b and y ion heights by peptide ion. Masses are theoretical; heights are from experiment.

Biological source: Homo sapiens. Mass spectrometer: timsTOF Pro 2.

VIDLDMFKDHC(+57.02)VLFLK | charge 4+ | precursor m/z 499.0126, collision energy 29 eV
407.265 57 y3
520.349 62 y4
580.318 64 y9²⁺
776.886 100 y12²⁺
779.448 61 y6
916.507 65 y7
1031.534 52 y8

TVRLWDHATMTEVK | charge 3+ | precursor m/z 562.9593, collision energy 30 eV
246.181 18 y2
357.224 21 b3
375.224 14 y3
390.202 9 y7²⁺
454.741 61 b7²⁺
458.731 39 y8²⁺
476.271 20 y4
490.259 35 b8²⁺
516.245 13 y9²⁺
540.783 61 b9²⁺
606.303 15 b10²⁺
607.312 16 y5
656.388 51 b5
656.827 21 b11²⁺
665.827 45 y11²⁺
708.360 30 y6
721.348 100 b12²⁺
743.877 16 y12²⁺
771.415 14 b6
779.397 37 y7
908.474 16 b7
916.456 11 y8
979.511 11 b8
1031.483 5 y9
1080.558 16 b9
1211.599 14 b10

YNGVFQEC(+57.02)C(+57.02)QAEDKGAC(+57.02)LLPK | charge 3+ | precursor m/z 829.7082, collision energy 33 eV
244.166 34 y2
335.135 26 b3
434.203 48 b4
443.763 38 y8²⁺
581.272 22 b5
709.330 39 b6
758.423 42 y7
825.376 36 y14²⁺
838.373 18 b7
889.897 28 y15²⁺
953.926 42 y16²⁺
998.404 21 b8
1009.396 15 b17²⁺
1027.461 100 y17²⁺
1076.995 30 y18²⁺
1105.506 73 y19²⁺
1130.587 32 y10
1162.527 34 y20²⁺

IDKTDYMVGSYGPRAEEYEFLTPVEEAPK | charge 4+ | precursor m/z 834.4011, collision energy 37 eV
385.208 37 y7²⁺
435.732 69 y8²⁺
444.245 72 y4
573.288 44 y5
630.330 12 y11²⁺
672.356 21 y6
736.351 48 b6
769.409 100 y7
867.392 33 b7
870.457 32 y8
956.941 32 b17²⁺
966.460 12 b8
983.541 10 y9
1031.510 49 y18²⁺
1038.473 24 b18²⁺
1102.994 44 b19²⁺
1110.514 16 b10
1130.609 22 y10
1176.528 45 b20²⁺
1233.070 43 b21²⁺
1422.715 31 y12

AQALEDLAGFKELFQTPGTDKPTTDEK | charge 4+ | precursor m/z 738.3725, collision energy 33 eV
271.140 64 b3
276.155 40 y2
384.224 5 b4
513.267 53 b5
594.791 59 y11²⁺
690.330 12 y6
709.344 100 y13²⁺
741.378 11 b7
903.941 24 y16²⁺
933.452 27 y8
967.989 66 y17²⁺
1016.505 43 b10
1070.034 54 y19²⁺
1162.094 49 y21²⁺
1188.574 29 y11
1280.650 30 b24²⁺

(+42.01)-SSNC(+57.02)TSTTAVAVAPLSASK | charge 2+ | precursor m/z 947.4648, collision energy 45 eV
234.145 68 y2
331.125 32 b3
491.155 55 b4
592.203 39 b5
602.351 100 y6
673.388 75 y7
772.456 29 y8
780.283 53 b7
843.493 75 y9
881.331 78 b8
942.562 26 y10
952.368 61 b9
1013.599 31 y11
1051.436 62 b10
1114.647 38 y12
1122.473 72 b11
1215.694 23 y13
1221.542 58 b12
1302.726 8 y14
1403.774 27 y15

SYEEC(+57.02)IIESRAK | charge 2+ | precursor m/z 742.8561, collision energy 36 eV
251.103 50 b2
374.251 39 y3
380.145 77 b3
461.283 100 y4
509.188 59 b4
590.326 37 y5
669.218 71 b5
703.410 51 y6
782.303 97 b6
816.494 49 y7
895.387 48 b7
976.524 29 y8
1024.429 37 b8
1105.567 26 y9
1234.610 7 y10
1338.599 37 b11